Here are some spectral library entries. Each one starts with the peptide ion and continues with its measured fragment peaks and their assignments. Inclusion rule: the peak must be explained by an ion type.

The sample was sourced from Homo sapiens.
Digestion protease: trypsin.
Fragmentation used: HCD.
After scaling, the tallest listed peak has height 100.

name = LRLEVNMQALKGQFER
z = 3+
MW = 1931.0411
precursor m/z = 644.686
#m/z (Th)|Abund|annotation
101.07|19|Q immonium
102.06|9|E immonium
104.05|29|M immonium
120.08|43|F immonium
175.12|29|y1
186.09|8|internal GQ
253.17|10|b2-NH3
363.22|9|b6++
382.70|14|y6++
428.74|11|b7++
439.25|11|y7++
474.77|7|y8++
484.26|7|b8-NH3++
492.77|12|b8++
512.32|11|b4
528.29|14|b9++
579.29|10|y4
611.39|13|b5
636.31|100|y5
639.01|15|p-NH3+++
639.35|20|p-NH3+++ 13C
725.43|57|b6
764.40|63|y6
856.47|29|b7
877.49|37|y7
879.48|8|b15++
948.52|39|y8
984.53|17|b8
1027.58|11|a9
1055.57|36|b9
1076.58|10|y9
1140.66|10|a10
1168.65|26|b10
Probability: 0.99

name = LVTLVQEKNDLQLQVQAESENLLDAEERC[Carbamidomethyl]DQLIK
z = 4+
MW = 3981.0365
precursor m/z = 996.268
#m/z (Th)|Abund|annotation
101.07|41|Q immonium
129.10|15|y1-H2O
147.11|20|y1
185.16|60|a2
187.14|12|y3++
200.10|11|internal QA
200.14|15|internal VQ-CO
213.16|59|b2
215.14|19|internal TL
228.13|30|internal VQ
242.15|56|internal LQ
260.20|13|y2
296.20|28|b3-H2O
299.17|9|internal VQA
314.21|54|b3
341.22|14|internal LVQ
370.21|11|internal QLQ
399.30|10|a4
409.28|37|b4-H2O
427.29|38|b4
501.34|26|y4
508.35|10|b5-H2O
526.36|26|b5
570.82|11|b10++
627.36|13|b11++
654.42|12|b6
682.88|13|b12-NH3++
691.39|68|b12++
747.93|24|b13++
783.46|12|b7
811.96|19|b14++
858.93|17|y14++
861.49|15|b15++
923.45|14|y15++
966.97|39|y16++
1031.49|64|y17++
1058.50|9|y18-NH3++
1067.01|100|y18++
1122.03|17|y19-H2O++
1122.53|52|y19-NH3++
1131.04|98|y19++
1140.62|16|b10
1180.57|89|y20++
1236.09|23|y21-NH3++
1244.60|37|y21++
1253.71|23|b11
1261.62|15|y10
1301.15|26|y22++
1381.77|19|b12
1494.85|10|b13
Probability: 0.99

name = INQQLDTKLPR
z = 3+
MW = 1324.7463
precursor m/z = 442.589
#m/z (Th)|Abund|annotation
101.07|24|Q immonium
175.12|26|y1
200.14|11|a2
211.11|22|b2-NH3
228.13|24|b2
230.15|11|internal TK
243.11|42|internal NQ
255.14|8|y2-NH3
257.12|11|internal QQ
257.18|6|y4++
272.17|100|y2
307.70|54|y5++
339.17|7|b3-NH3
356.19|6|b3
365.22|16|y6++
371.17|21|internal NQQ
385.25|81|y3
421.76|16|y7++
467.22|12|b4-NH3
476.78|17|y8-H2O++
477.28|24|y8-NH3++
484.25|7|b4
485.79|14|y8++
513.35|19|y4
540.81|53|y9-H2O++
541.31|73|y9-NH3++
549.82|11|y9++
598.32|42|y10-NH3++
606.84|68|y10++
614.40|46|y5
711.41|10|y6-H2O
729.42|53|y6
842.51|48|y7
953.54|6|y8-NH3
970.57|30|y8
Probability: 0.99